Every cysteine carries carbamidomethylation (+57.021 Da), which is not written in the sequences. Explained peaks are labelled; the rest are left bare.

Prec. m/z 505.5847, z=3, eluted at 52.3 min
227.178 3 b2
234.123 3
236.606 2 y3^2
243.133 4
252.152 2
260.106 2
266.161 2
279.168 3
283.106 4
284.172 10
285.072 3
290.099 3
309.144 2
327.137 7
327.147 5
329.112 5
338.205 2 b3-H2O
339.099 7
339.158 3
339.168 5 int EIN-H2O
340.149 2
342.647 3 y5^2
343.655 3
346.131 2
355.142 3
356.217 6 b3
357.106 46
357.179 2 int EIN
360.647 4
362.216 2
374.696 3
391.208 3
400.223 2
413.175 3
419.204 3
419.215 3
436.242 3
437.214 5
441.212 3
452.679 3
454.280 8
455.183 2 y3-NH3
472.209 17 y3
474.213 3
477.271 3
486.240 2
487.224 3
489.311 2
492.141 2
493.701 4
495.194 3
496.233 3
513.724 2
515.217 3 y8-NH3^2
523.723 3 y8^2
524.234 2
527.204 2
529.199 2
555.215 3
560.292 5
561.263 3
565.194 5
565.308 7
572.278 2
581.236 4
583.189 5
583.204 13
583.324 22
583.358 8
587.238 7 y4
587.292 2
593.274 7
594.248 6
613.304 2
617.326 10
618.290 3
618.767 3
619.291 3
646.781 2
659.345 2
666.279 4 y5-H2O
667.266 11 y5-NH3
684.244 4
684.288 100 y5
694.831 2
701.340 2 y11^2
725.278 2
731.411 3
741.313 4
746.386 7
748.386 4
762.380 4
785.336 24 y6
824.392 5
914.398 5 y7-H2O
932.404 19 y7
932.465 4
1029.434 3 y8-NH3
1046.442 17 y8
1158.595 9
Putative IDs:
#1 LLEINFTPDCHR, almost certain
Modified residues: only the fixed ones
Formula: C66H103N19O20S
Calculated mass: 1513.7347 Da
Precursor error: -1.6 ppm
Explained intensity: 40%
Bonds covered: 9 of 11
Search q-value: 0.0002
Stretches of unproven order: C10-R12

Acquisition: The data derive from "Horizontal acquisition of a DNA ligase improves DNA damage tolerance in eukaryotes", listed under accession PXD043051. Organism of origin: Adineta vaga. Experimental condition: material: whole animal soluble protein extract. The digest was prepared with trypsin. The data come from timsTOF Pro.